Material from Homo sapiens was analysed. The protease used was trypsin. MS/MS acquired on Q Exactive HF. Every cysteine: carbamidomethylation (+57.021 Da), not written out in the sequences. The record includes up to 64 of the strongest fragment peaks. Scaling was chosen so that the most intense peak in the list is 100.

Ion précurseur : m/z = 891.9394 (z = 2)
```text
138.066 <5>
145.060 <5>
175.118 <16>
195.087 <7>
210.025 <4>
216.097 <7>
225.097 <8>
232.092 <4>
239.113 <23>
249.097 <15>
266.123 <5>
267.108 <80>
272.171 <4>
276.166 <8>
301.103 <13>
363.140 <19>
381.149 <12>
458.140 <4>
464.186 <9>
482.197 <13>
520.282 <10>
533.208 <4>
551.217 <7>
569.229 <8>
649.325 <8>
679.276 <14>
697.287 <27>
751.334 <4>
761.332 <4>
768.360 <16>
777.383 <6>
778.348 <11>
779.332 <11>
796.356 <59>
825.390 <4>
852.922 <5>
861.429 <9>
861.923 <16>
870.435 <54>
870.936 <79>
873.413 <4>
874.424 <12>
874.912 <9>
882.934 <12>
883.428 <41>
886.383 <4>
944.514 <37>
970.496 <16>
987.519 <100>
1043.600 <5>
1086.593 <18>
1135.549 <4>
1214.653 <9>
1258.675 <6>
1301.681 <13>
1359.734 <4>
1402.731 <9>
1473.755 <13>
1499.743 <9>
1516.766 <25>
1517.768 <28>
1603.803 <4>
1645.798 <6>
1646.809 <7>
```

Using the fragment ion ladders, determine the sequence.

A neutral mass of 1781.864 Da follows from the precursor at m/z 891.9394 with charge 2+.

The y-ion series, read from the C-terminus, with a start of 19.018 (water plus a proton):
y1 175.118: +156.100 = R
y2 276.166: +101.048 = T
y4 520.282: +244.116 = a mass that would fit F + P, or L/I + M
y5 649.325: +129.043 = E
y6 777.383: +128.058 = Q
y8 987.519: +210.136 = a mass that would fit L/I + P
y9 1086.593: +99.074 = V
y10 1214.653: +128.060 = Q
y11 1301.681: +87.028 = S
y12 1402.731: +101.050 = T
y13 1516.766: +114.035 = N
y14 1645.798: +129.032 = E
The gap from the last y ion to the whole peptide (MH+) is 137.07, which corresponds to H

Reading from the N-terminal end, the b series starts at a proton (1.007):
b2 267.108: +266.101 = a mass that would fit E + H
b3 381.149: +114.041 = N
b4 482.197: +101.048 = T
b5 569.229: +87.032 = S
b6 697.287: +128.058 = Q
b7 796.356: +99.069 = V

Putting the steps together: HENTSQV(210.136 Da)QE(244.116 Da)TR. This is not a full sequence.

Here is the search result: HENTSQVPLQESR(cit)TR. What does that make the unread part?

PL weighs 210.137, for the gap of 210.136.
SR(cit) weighs 244.117, for the gap of 244.116.
Whole peptide: calculated 1781.866 Da, measured 1781.864.

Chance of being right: 90%
Identified fragments:
175.12: y1
216.10: int NT
239.11: a2
249.10: b2-18
267.11: b2
276.17: y2
363.14: b3-18
381.15: b3
464.19: b4-18
482.20: b4
520.28: y4
551.22: b5-18
569.23: b5
649.33: y5
679.28: b6-18
697.29: b6
768.36: a7
777.38: y6
778.35: b7-18
779.33: b7-17
796.36: b7
882.93: parent-18^2+
883.43: parent-17^2+
970.50: y8-17
987.52: y8
1086.59: y9
1214.65: y10
1301.68: y11
1402.73: y12
1499.74: y13-17
1516.77: y13
1517.77: y13 iso1
1645.80: y14
1646.81: y14 iso1